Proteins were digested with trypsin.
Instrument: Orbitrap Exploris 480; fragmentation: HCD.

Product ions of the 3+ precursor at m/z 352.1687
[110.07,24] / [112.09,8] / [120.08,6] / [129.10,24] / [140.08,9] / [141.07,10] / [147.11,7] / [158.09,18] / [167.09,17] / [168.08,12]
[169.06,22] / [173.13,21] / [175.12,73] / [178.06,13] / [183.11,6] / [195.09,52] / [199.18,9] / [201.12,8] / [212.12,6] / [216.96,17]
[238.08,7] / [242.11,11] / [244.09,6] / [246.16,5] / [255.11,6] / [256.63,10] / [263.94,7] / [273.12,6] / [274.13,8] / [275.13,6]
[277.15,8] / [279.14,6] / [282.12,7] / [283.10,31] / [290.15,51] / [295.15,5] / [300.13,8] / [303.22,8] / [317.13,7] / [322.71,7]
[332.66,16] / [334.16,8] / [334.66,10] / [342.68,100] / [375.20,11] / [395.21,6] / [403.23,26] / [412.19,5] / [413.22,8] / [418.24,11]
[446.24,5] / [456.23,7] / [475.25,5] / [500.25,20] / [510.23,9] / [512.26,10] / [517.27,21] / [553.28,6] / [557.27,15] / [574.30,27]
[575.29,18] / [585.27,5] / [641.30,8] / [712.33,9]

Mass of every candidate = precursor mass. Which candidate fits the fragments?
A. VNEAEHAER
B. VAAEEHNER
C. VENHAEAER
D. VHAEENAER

A
Counting the matched b and y ions gives 6 for A, 1 for B, 4 for C and 2 for D.

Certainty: very strong, 99%
Fragment assignments: 175.12 = y1 | 110.07 = imm H | 158.09 = y1-NH3 | 375.20 = y3 | 256.63 = y4(2+) | 512.26 = y4 | 712.33 = y6 | 112.09 = imm R-NH3 | 641.30 = y5 | 412.19 = y7-H2O(2+)